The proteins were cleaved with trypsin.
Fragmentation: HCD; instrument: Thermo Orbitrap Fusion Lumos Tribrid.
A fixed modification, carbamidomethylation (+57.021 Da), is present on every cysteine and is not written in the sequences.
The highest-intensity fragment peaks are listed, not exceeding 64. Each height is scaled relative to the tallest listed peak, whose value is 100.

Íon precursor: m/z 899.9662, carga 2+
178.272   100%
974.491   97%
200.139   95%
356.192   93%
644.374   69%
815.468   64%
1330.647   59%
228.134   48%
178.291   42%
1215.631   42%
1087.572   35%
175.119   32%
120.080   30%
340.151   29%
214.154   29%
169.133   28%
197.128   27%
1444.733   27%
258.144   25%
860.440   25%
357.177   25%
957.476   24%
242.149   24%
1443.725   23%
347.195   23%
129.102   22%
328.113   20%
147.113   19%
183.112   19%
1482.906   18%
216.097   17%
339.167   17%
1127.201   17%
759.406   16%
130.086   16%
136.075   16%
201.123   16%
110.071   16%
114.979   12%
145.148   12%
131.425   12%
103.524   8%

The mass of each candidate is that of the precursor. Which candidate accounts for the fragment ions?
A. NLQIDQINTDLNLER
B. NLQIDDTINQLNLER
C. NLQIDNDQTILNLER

Candidate A: NLQIDQINTDLNLER.

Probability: 99%
What each peak is:
m/z 175.12: y1 +R
m/z 644.37: y5
m/z 759.41: y6 +D
m/z 860.44: y7 +T
m/z 974.49: y8 +N
m/z 1087.57: y9 +I
m/z 1215.63: y10 +Q
m/z 1330.65: y11 +D
m/z 1443.73: y12 +I
m/z 228.13: b2 +NL
m/z 356.19: b3 +Q
m/z 957.48: y8-NH3
m/z 339.17: b3-NH3
m/z 200.14: a2
m/z 214.15: int(LQ-CO)
m/z 216.10: int(NT)
m/z 242.15: int(LQ)
m/z 357.18: int(QID)
m/z 1444.73: y12 isotope